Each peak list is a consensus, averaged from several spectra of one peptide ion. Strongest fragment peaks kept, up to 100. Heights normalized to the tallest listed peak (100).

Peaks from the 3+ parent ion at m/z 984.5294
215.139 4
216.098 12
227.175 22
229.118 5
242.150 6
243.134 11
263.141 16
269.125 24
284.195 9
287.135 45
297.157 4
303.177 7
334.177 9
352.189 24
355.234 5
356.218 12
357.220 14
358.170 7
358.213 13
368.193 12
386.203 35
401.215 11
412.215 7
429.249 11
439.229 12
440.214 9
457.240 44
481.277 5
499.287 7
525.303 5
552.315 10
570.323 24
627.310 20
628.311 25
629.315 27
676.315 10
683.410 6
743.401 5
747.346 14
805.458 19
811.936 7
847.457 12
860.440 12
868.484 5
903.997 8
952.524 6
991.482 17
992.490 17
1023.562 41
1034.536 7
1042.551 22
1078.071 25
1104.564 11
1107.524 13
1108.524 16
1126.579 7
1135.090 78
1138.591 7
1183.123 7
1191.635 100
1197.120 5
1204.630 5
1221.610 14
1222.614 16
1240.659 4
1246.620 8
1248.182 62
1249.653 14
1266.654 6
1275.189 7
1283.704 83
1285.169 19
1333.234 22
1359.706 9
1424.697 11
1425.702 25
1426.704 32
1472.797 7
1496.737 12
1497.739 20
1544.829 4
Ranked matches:
1) ASQVAILNANYIASRLQDAFPVLYTGR [0.99]
Chemical formula: C133H211N37O39
Calculated mass: 2950.5665 Da
Share of listed intensity explained: 61%
Protein match: Glycine dehydrogenase (decarboxylating) (gcvP, P33195)
Protein positions: 781-807
Interpreted peaks: 805.458 -> y(7) | 952.524 -> y(8) | 1023.562 -> y(9) | 1138.591 -> y(10) | 1266.654 -> y(11) | 811.936 -> y(14)++ | 847.457 -> y(15)++ | 903.997 -> y(16)++ | 1042.551 -> y(18)++ | 1078.071 -> y(19)++ | 1135.090 -> y(20)++ | 1191.635 -> y(21)++ | 1248.182 -> y(22)++ | 1283.704 -> y(23)++ | 1333.234 -> y(24)++ | 287.135 -> b(3) | 386.203 -> b(4) | 457.240 -> b(5) | 570.323 -> b(6) | 683.410 -> b(7) | 868.484 -> b(9) | 1126.579 -> y(20)-NH3++ | 1183.123 -> y(21)-NH3++ | 1275.189 -> y(23)-NH3++ | 269.125 -> b(3)-H2O | 368.193 -> b(4)-H2O | 439.229 -> b(5)-H2O | 440.214 -> b(5)-NH3 | 552.315 -> b(6)-H2O | 1240.659 -> b(12)-H2O | 358.213 -> a(4) | 429.249 -> a(5) | 216.098 -> int(SQ) | 227.175 -> int(IL) | 242.150 -> int(LQ) | 284.195 -> int(VAI) | 357.220 -> int(SRL)

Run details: In terms of species, the sample is from Escherichia coli. MS/MS fragmentation: HCD.